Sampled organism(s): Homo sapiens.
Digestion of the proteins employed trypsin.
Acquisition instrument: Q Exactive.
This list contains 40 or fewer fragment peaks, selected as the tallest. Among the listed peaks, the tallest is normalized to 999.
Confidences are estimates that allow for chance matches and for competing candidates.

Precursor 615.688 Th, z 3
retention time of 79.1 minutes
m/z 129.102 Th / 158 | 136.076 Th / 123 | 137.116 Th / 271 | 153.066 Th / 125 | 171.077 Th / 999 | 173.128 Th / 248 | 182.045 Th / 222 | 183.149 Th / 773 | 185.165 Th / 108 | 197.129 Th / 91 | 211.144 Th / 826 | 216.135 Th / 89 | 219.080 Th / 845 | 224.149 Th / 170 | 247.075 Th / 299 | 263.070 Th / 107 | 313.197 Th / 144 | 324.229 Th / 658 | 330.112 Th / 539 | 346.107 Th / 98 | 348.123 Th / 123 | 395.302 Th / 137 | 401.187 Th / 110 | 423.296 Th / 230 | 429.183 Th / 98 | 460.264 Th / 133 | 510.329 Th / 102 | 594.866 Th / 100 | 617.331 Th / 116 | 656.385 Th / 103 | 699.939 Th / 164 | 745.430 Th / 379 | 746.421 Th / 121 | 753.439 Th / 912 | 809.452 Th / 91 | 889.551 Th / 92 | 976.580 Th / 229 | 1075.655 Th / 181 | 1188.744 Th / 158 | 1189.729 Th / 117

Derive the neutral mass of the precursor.
Neutral mass: 1844.042 Da; formula: (m/z − 1.00728) × 3.

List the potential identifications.
DMTVPILVSK(+8)PPVFTGK(+8)
Estimated confidence: 99%

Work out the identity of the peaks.
313.197 (y(3)) | 460.264 (y(4)) | 656.385 (y(6)) | 753.439 (y(7)) | 889.551 (y(8)) | 976.580 (y(9)) | 1075.655 (y(10)) | 1188.744 (y(11)) | 594.866 (y(11)(2+)) | 699.939 (y(13)(2+)) | 247.075 (b(2)) | 348.123 (b(3)) | 137.116 (y(1)-18) | 330.112 (b(3)-18) | 429.183 (b(4)-18) | 219.080 (a(2)) | 324.229 (int. PIL) | 423.296 (int. VPIL) | 510.329 (int. PILVS)

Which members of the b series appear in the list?
b2 and b3.

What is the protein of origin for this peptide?
Lipoamide acyltransferase component of branched-chain alpha-keto acid dehydrogenase complex, mitochondrial (DBT, P11182), residues 234 to 250.